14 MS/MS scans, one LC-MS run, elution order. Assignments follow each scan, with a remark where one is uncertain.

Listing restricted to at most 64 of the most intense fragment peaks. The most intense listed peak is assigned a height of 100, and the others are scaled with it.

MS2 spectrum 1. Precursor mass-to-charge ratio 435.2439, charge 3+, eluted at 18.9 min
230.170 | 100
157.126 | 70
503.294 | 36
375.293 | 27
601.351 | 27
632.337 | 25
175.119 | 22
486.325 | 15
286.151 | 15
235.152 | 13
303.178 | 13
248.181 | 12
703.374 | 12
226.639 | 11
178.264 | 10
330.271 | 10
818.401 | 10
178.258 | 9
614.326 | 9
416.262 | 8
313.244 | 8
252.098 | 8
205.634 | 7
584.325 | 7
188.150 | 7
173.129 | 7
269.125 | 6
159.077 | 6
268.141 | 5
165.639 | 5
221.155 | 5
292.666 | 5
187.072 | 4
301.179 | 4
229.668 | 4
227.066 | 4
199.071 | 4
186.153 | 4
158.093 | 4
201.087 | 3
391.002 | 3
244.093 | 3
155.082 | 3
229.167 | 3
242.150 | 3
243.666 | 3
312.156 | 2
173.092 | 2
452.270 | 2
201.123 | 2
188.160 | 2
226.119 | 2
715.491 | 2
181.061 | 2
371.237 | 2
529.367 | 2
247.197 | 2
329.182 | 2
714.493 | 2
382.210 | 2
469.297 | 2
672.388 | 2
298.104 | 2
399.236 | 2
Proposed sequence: K[TMT6plex]QDAESLQR, 85%; or [TMT6plex]-KQDAESLQR, 10%
Localization is not certain.
Explained intensity: 56% | Precursor neutral mass: 1302.710 Da | Residues the ladder does not order: K1-Q2
Interpreted peaks (top candidate): 158.093 y1-NH3 | 175.119 y1 | 230.170 tag ion | 235.152 b2-NH3^2+ | 243.666 b2^2+ | 286.151 y2-NH3 | 292.666 b3-NH3^2+ | 301.179 b3^2+ | 303.178 y2 | 329.182 int SLQ | 330.271 a1 | 399.236 y3-NH3 | 416.262 y3 | 469.297 b2-NH3 | 486.325 b2 | 503.294 y4 | 584.325 b3-NH3 | 601.351 b3 | 614.326 y5-H2O | 632.337 y5 | 672.388 b4 | 703.374 y6 | 818.401 y7

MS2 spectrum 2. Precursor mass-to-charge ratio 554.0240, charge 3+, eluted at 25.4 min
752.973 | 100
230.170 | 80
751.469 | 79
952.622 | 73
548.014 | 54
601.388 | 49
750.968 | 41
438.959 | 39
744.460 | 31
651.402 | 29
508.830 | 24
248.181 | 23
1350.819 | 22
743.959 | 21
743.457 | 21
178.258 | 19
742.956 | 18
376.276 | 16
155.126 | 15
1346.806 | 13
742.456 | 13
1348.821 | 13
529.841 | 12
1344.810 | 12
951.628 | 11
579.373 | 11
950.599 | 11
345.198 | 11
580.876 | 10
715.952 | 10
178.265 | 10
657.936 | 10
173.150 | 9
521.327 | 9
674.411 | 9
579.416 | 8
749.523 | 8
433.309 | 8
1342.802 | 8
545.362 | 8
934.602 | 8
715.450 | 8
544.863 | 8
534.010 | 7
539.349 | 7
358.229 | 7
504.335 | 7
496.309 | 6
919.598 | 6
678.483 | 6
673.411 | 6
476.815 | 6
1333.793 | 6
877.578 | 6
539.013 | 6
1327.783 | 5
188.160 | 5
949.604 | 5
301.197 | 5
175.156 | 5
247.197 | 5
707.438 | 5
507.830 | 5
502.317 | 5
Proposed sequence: [TMT6plex]-DK[TMT6plex]VTRPGAK[TMT6plex] picked at isotope +1, 55%
Precursor neutral mass: 1659.050 Da (M+1 peak)
Interpreted peaks: 230.170 tag ion | 301.197 y4^2+ | 345.198 b1 | 376.276 y1 | 438.959 y8^3+ | 504.335 y3 | 521.327 b5-NH3^2+ | 529.841 b5^2+ | 548.014 precursor-NH3^3+ | 601.388 y4 | 657.936 y8^2+

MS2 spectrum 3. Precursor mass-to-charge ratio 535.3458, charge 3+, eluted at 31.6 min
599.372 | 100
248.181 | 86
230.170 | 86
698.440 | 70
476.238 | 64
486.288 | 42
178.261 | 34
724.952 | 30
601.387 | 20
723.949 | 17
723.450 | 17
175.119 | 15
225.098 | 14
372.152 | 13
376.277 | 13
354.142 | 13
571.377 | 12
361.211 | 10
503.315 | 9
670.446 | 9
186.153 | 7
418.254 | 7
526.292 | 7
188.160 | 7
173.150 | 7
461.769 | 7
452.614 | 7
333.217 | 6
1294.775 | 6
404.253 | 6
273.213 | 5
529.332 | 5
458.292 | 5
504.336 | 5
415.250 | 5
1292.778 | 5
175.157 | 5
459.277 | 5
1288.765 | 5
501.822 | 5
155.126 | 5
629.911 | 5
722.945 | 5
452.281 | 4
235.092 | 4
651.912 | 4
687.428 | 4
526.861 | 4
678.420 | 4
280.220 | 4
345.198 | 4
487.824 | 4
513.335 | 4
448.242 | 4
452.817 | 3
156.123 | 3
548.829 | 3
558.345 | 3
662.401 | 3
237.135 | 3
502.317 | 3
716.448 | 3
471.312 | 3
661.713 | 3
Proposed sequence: [TMT6plex]-AGTVSK[TMT6plex]PGAK[TMT6plex] picked at isotope +1, 80%
Precursor neutral mass: 1603.016 Da (M+1 peak)
Interpreted peaks: 230.170 tag ion | 273.213 a1 | 376.277 y1 | 459.277 b3 | 471.312 y5-NH3^2+ | 501.822 b6^2+ | 504.336 y3 | 529.332 precursor-NH3^3+ | 558.345 b4 | 601.387 y4 | 651.912 y9^2+

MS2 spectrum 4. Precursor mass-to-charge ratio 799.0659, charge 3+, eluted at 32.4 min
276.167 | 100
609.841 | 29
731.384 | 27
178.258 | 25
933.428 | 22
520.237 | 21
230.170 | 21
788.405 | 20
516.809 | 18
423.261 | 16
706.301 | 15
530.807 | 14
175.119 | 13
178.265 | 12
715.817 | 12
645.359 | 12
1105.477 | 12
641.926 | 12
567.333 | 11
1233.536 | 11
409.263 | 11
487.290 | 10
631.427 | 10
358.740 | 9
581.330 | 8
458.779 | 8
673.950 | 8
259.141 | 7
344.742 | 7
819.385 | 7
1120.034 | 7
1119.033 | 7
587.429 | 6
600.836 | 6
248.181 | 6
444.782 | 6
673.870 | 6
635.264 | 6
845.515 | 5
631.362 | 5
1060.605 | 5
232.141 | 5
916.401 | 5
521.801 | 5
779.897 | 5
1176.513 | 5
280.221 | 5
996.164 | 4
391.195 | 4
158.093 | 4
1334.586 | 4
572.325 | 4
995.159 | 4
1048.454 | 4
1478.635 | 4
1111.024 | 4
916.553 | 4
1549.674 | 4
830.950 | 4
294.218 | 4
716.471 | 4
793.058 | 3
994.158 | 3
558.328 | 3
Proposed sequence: [TMT6plex]-K[TMT6plex]EEAGSTGAGDNLADEDTR picked at isotope +1, 99%
Explained intensity: 72% | Species: Cricetulus griseus | Precursor neutral mass: 2394.176 Da (M+1 peak) | Residues the ladder does not order: none
Interpreted peaks: 158.093 y1-NH3 | 175.119 y1 | 230.170 tag ion | 259.141 y2-NH3 | 276.167 y2 | 294.218 b1^2+ | 358.740 b2^2+ | 391.195 y3 | 423.261 b3^2+ | 458.779 b4^2+ | 487.290 b5^2+ | 520.237 y4 | 521.801 b6-H2O^2+ | 530.807 b6^2+ | 572.325 b7-H2O^2+ | 581.330 b7^2+ | 587.429 b1 | 600.836 b8-H2O^2+ | 609.841 b8^2+ | 635.264 y5 | 645.359 b9^2+ | 673.870 b10^2+ | 706.301 y6 | 716.471 b2 | 731.384 b11^2+ | 779.897 b12-NH3^2+ | 788.405 b12^2+ | 793.058 precursor-NH3^3+ | 819.385 y7 | 845.515 b3 | 916.401 y8-NH3 | 916.553 b4 | 933.428 y8 | 1048.454 y9 | 1060.605 b6 | 1105.477 y10 | 1176.513 y11 | 1233.536 y12 | 1334.586 y13 | 1478.635 y15 | 1549.674 y16

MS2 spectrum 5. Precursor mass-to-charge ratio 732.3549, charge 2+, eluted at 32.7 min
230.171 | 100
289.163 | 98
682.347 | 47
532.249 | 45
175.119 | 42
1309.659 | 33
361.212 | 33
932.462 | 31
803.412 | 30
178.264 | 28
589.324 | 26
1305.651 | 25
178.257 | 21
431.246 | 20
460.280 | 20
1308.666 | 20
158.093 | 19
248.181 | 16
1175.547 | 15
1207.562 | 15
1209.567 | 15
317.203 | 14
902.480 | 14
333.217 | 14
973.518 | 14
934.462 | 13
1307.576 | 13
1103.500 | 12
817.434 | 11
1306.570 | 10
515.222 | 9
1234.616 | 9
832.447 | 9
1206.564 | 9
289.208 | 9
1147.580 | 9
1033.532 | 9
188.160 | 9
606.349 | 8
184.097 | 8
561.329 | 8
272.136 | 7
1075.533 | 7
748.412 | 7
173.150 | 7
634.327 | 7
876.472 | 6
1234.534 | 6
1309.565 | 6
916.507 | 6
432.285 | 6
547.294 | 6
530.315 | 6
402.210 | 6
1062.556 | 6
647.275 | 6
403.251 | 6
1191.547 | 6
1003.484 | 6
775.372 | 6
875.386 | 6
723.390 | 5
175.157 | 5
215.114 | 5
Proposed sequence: [TMT6plex]-MVEK[Succinyl]DQDGGR, 90%
Explained intensity: 49% | Species: Cricetulus griseus | Precursor neutral mass: 1462.695 Da | Residues the ladder does not order: Q6-D7
Interpreted peaks: 158.093 y1-NH3 | 175.119 y1 | 215.114 y2-NH3 | 230.171 tag ion | 272.136 y3-NH3 | 289.163 y3 | 333.217 a1 | 361.212 b1 | 432.285 a2 | 460.280 b2 | 515.222 y5-NH3 | 532.249 y5 | 561.329 a3 | 589.324 b3 | 647.275 y6 | 817.434 b4 | 875.386 y7 | 932.462 b5 | 1103.500 y9 | 1175.547 b7

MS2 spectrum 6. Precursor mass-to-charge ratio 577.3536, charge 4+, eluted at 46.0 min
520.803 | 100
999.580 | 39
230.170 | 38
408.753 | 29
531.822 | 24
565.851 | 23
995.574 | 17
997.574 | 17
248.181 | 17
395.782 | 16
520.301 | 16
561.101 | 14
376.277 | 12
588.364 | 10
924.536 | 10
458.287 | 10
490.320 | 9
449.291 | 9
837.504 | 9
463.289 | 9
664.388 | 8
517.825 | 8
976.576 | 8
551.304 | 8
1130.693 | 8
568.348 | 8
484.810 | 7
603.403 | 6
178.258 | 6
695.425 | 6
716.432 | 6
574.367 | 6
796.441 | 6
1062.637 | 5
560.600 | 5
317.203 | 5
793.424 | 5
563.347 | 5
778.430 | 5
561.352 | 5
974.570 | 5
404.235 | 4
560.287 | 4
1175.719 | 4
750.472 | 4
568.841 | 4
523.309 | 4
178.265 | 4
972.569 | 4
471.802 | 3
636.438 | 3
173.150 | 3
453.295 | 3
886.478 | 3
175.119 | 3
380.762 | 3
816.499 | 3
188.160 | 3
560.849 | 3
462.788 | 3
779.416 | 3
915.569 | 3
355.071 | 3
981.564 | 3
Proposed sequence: [TMT6plex]-NK[TMT6plex]DVFIPQDGK[TMT6plex]K[TMT6plex] picked at isotope +1, 80%; or [TMT6plex]-NK[TMT6plex]DVFIPQ[Deamidated]DGK[TMT6plex]K[TMT6plex], 10%
The extra dalton could be deamidation or an isotope peak.
Species: Cricetulus griseus | Precursor neutral mass: 2305.385 Da (M+1 peak)
Interpreted peaks (top candidate): 230.170 tag ion | 376.277 y1 | 395.782 y3^2+ | 408.753 b3^2+ | 453.295 y4^2+ | 458.287 b4^2+ | 523.309 b5-NH3^2+ | 531.822 b5^2+ | 565.851 y6^2+ | 588.364 b6^2+ | 778.430 b10-NH3^2+ | 816.499 b3 | 915.569 b4 | 1062.637 b5 | 1130.693 y6 | 1175.719 b6

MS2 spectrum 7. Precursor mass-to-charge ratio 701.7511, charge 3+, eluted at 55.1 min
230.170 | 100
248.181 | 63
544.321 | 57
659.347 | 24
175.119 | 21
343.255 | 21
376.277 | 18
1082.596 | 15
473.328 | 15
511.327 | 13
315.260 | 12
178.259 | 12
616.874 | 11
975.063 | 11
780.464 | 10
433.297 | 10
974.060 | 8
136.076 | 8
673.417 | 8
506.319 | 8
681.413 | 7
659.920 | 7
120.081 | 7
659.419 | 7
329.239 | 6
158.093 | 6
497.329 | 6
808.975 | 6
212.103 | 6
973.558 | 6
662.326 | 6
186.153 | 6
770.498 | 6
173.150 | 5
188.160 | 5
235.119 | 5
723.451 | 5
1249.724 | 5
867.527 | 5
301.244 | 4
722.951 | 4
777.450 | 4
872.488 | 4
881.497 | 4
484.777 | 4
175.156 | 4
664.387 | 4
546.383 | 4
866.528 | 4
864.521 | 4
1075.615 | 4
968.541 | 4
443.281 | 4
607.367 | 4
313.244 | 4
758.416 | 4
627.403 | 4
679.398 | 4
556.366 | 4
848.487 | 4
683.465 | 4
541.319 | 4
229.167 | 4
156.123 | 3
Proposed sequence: [TMT6plex]-LYTGK[TMT6plex]PNLVN[Deamidated]GLQAR, 99%
Explained intensity: 53% | Precursor neutral mass: 2102.231 Da | Residues the ladder does not order: P6-N7, L12-A14
Interpreted peaks: 136.076 immonium Y | 158.093 y1-NH3 | 175.119 y1 | 230.170 tag ion | 315.260 a1 | 343.255 b1 | 506.319 b2 | 511.327 b5^2+ | 544.321 y5 | 607.367 b3 | 616.874 b7^2+ | 659.347 y6 | 664.387 b4 | 673.417 b8^2+ | 679.398 int YTGK[TMT6plex] | 722.951 b9^2+ | 723.451 b9^2+ M+1 | 758.416 y7 | 780.464 b10^2+ | 808.975 b11^2+ | 872.488 y14-NH3^2+ | 1082.596 y10

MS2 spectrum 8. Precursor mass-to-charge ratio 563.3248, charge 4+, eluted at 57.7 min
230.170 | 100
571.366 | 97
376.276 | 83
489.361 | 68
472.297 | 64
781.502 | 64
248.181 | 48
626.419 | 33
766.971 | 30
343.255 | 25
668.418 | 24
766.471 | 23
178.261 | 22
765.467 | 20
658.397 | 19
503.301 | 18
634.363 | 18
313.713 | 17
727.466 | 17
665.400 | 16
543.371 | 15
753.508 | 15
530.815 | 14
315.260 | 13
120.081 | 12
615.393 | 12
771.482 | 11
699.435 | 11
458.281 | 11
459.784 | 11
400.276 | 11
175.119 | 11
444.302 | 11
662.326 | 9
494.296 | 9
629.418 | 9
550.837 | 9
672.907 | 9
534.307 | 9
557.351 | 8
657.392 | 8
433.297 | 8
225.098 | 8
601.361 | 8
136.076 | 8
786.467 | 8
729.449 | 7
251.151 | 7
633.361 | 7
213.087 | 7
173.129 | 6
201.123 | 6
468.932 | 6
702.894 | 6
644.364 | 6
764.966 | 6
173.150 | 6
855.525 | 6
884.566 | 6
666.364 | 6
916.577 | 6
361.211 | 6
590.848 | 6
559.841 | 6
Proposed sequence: [TMT6plex]-IEVPLHSLM[Oxidation]EQTHLK[TMT6plex] picked at isotope +1, 99%
Explained intensity: 64% | Precursor neutral mass: 2249.270 Da (M+1 peak) | Residues the ladder does not order: none
Interpreted peaks: 173.129 int SL-CO | 201.123 int SL | 225.098 int HS | 230.170 tag ion | 251.151 int LH | 313.713 y3^2+ | 315.260 a1 | 343.255 b1 | 376.276 y1 | 444.302 a2 | 459.784 b6^2+ | 472.297 b2 | 489.361 y2 | 494.296 b7-H2O^2+ | 503.301 b7^2+ | 543.371 a3 | 550.837 b8-H2O^2+ | 559.841 b8^2+ | 571.366 b3 | 626.419 y3 | 633.361 b9^2+ | 634.363 y9-CH4SO^2+ | 666.364 y9^2+ | 668.418 b4 | 727.466 y4 | 753.508 a5 | 781.502 b5 | 855.525 y5

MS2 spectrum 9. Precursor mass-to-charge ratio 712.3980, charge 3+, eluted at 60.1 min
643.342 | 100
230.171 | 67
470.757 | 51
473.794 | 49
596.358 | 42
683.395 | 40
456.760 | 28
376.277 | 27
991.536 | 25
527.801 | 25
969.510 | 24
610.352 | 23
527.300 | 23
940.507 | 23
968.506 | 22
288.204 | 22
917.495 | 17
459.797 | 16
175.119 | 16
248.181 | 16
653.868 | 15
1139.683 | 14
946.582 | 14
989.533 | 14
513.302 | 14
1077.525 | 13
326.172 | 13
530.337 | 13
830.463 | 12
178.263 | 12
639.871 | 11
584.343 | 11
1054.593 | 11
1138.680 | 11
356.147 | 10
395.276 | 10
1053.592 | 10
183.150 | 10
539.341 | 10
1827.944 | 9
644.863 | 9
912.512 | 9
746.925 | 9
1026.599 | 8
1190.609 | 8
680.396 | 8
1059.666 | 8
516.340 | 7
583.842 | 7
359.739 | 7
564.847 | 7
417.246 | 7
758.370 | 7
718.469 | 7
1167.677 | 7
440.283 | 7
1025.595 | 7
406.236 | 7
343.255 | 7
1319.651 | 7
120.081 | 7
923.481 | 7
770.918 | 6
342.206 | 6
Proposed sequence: [TMT6plex]-RAPEQELLPLDPEEIR picked at isotope +1, 99%
Explained intensity: 47% | Precursor neutral mass: 2134.172 Da (M+1 peak) | Residues the ladder does not order: R1-E4, P9-L10, P12-E13
Interpreted peaks: 175.119 y1 | 230.171 tag ion | 288.204 y2 | 326.172 int PLD | 342.206 b4^2+ | 356.147 int PEE | 406.236 b5^2+ | 417.246 y3 | 440.283 b2-NH3 | 470.757 b6^2+ | 527.300 b7^2+ | 527.801 b7^2+ M+1 | 583.842 b8^2+ | 584.343 b8^2+ M+1 | 643.342 y5 | 680.396 b10-NH3^2+ | 758.370 y6 | 912.512 a6 | 923.481 b6-NH3 | 940.507 b6 | 968.506 y8 | 969.510 y8 M+1 | 1025.595 a7 | 1026.599 a7 M+1 | 1053.592 b7 | 1054.593 b7 M+1

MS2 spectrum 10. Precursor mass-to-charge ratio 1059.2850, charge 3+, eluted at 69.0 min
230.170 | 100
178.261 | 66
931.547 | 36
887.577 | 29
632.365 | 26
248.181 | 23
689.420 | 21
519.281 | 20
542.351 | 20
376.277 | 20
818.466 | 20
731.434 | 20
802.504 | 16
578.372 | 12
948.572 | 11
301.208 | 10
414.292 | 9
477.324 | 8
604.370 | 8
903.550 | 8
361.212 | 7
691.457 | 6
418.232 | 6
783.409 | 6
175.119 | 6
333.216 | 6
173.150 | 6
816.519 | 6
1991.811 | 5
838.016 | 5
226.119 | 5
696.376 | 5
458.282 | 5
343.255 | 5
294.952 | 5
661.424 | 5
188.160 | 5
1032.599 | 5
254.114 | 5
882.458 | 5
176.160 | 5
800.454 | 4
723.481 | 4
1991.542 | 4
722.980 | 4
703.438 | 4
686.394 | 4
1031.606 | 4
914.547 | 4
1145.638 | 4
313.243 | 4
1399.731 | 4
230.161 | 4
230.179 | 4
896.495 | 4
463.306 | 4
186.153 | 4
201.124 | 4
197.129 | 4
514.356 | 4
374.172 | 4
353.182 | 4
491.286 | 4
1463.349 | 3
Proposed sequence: [TMT6plex]-MGTLVSLEPSSVANDISK[TMT6plex]PVLTTK[TMT6plex] picked at isotope +1, 98%
Explained intensity: 55% | Precursor neutral mass: 3174.833 Da (M+1 peak) | Residues the ladder does not order: E8-D15, I16-K18, P19-V20
Interpreted peaks: 230.161 y2-H2O^2+ | 230.170 tag ion | 333.216 a1 | 361.212 b1 | 376.277 y1 | 418.232 b2 | 477.324 y2 | 491.286 a3 | 519.281 b3 | 542.351 int SK[TMT6plex]P | 578.372 y3 | 604.370 a4 | 632.365 b4 | 691.457 y4 | 703.438 a5 | 722.980 y9^2+ | 723.481 y9^2+ M+1 | 731.434 b5 | 800.454 b6-H2O | 818.466 b6 | 887.577 y6 | 903.550 a7 | 931.547 b7

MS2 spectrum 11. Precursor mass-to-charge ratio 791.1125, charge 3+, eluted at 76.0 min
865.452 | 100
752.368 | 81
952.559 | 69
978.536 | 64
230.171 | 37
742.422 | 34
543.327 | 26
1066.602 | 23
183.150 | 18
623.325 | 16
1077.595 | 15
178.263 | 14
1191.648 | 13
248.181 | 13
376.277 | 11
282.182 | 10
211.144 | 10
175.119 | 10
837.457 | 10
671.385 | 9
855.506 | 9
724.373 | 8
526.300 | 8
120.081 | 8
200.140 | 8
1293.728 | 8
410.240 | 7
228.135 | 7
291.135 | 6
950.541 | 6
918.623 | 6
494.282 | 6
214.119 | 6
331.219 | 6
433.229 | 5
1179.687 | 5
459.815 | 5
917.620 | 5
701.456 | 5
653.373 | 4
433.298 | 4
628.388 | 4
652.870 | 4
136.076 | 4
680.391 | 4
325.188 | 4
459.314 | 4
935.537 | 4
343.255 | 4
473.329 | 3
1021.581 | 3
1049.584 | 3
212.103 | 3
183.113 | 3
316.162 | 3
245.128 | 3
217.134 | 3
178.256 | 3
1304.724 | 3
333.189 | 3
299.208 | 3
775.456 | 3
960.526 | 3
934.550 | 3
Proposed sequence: [TMT6plex]-TYEELLVNLNPIAQPLASR picked at isotope +1, 99%
Explained intensity: 85% | Species: Cricetulus griseus | Precursor neutral mass: 2370.316 Da (M+1 peak) | Residues the ladder does not order: P15-L16, A17-S18
Interpreted peaks: 136.076 immonium Y | 175.119 y1 | 183.150 int PI-CO | 200.140 int NL-CO | 211.144 int PI | 212.103 int NP | 214.119 int VN | 228.135 int NL | 230.171 tag ion | 245.128 y2-NH3 | 282.182 int PIA | 316.162 y3-NH3 | 325.188 int LNP | 331.219 b1 | 333.189 y3 | 410.240 int PIAQ | 494.282 b2 | 526.300 y5-NH3 | 543.327 y5 | 623.325 b3 | 653.373 y6-H2O | 671.385 y6 | 724.373 a4 | 742.422 y7 | 752.368 b4 | 837.457 a5 | 855.506 y8 | 865.452 b5 | 934.550 y9-H2O | 935.537 y9-NH3 | 950.541 a6 | 952.559 y9 | 960.526 b6-H2O | 978.536 b6 | 1049.584 y10-NH3 | 1066.602 y10 | 1077.595 b7 | 1179.687 y11 | 1191.648 b8 | 1293.728 y12 | 1304.724 b9

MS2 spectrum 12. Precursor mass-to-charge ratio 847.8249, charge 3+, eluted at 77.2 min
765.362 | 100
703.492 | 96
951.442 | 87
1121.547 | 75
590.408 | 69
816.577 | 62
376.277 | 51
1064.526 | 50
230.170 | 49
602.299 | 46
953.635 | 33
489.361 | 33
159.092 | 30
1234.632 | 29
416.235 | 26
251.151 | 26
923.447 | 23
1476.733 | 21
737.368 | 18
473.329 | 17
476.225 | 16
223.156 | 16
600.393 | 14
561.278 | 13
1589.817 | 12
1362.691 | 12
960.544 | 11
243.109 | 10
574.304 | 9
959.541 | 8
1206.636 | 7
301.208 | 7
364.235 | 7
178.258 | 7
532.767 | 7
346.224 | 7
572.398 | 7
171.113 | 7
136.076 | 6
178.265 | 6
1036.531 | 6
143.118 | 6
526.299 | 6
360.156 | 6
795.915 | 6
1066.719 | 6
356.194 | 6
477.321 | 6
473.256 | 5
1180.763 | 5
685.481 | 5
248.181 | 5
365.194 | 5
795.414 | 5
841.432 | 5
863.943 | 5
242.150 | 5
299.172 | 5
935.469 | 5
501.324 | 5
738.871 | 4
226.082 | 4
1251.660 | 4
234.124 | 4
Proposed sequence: [TMT6plex]-LTGVPFDVVPSHFLESLPK[TMT6plex] picked at isotope +1, 45%
Precursor neutral mass: 2540.453 Da (M+1 peak)
Interpreted peaks: 230.170 tag ion | 376.277 y1 | 473.329 y2 | 501.324 b3 | 572.398 a4 | 600.393 b4 | 959.541 b7 | 960.544 b7 M+1

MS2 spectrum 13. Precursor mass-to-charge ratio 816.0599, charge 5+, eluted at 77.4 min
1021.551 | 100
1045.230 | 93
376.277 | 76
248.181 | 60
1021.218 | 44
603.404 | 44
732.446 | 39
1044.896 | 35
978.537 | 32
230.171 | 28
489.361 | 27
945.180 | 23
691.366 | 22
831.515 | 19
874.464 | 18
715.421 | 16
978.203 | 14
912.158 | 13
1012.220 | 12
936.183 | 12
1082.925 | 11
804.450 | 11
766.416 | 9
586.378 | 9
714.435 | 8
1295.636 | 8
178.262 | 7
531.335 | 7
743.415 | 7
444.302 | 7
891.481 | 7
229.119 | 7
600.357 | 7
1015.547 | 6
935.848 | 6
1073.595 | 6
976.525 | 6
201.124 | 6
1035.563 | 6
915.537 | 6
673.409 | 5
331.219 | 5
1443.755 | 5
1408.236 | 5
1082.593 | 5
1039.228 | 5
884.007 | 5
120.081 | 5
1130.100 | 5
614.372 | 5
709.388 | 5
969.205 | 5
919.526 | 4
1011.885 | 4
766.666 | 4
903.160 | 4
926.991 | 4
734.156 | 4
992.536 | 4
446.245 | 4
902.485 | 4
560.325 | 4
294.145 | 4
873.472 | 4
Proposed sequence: [TMT6plex]-TLSC[Carbamidomethyl]LSTSTDAASVVHSTDLVVEAIVENLK[TMT6plex]VK[TMT6plex] picked at isotope +2, 90%
Explained intensity: 20% | Precursor neutral mass: 4075.263 Da (M+2 peak) | Residues the ladder does not order: S8-D10, A11-V26, E27-V31
Interpreted peaks: 230.171 tag ion | 331.219 b1 | 376.277 y1 | 444.302 b2 | 531.335 b3 | 586.378 y6-NH3^2+ | 691.366 b4 | 804.450 b5 | 873.472 b6-H2O | 891.481 b6 | 992.536 b7 | 1295.636 b10 | 1443.755 b26^2+

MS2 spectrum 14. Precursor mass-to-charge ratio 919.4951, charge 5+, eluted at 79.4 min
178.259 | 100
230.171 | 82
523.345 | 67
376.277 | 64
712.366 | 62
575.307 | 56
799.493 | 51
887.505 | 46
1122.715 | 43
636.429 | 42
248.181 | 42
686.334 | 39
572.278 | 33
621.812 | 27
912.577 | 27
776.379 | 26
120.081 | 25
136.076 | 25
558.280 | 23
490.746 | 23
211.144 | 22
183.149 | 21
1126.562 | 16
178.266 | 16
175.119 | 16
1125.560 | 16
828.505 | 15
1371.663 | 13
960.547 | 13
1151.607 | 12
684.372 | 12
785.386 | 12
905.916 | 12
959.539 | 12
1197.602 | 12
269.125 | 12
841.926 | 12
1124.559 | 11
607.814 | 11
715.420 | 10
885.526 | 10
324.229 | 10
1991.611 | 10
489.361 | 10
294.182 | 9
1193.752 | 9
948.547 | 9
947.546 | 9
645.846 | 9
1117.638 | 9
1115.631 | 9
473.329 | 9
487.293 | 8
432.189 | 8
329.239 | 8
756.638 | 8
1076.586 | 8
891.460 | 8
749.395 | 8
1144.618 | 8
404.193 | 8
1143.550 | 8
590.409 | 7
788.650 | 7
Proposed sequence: [TMT6plex]-VMDHPGNYVEPTIVTGLAHDAPIVHEETFAPILYIFK[TMT6plex] picked at isotope +1, 90%
Explained intensity: 63% | Precursor neutral mass: 4592.439 Da (M+1 peak) | Residues the ladder does not order: M2-D3, P5-N7, P11-T12, T15-F29, P31-I32
Interpreted peaks: 120.081 immonium F | 136.076 immonium Y | 183.149 int PI-CO | 211.144 int PI | 230.171 tag ion | 269.125 int PGN | 324.229 int PIL | 329.239 b1 | 376.277 y1 | 432.189 int PGNY | 487.293 int PILY | 490.746 b7^2+ | 523.345 y2 | 572.278 b8^2+ | 575.307 b3 | 621.812 b9^2+ | 636.429 y3 | 684.372 a4 | 686.334 b10^2+ | 712.366 b4 | 776.379 b12-H2O^2+ | 785.386 b12^2+ | 799.493 y4 | 841.926 b13^2+ | 891.460 b14^2+ | 912.577 y5 | 959.539 y14-H2O^2+ | 1122.715 y7 | 1143.550 b8 | 1193.752 y8 | 1371.663 b10

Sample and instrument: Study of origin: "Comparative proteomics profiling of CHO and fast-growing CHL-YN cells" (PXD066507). The biological source of the sample is Cricetulus griseus. Digested with trypsin. MS instrument: Orbitrap Fusion Lumos | fragmentation: HCD.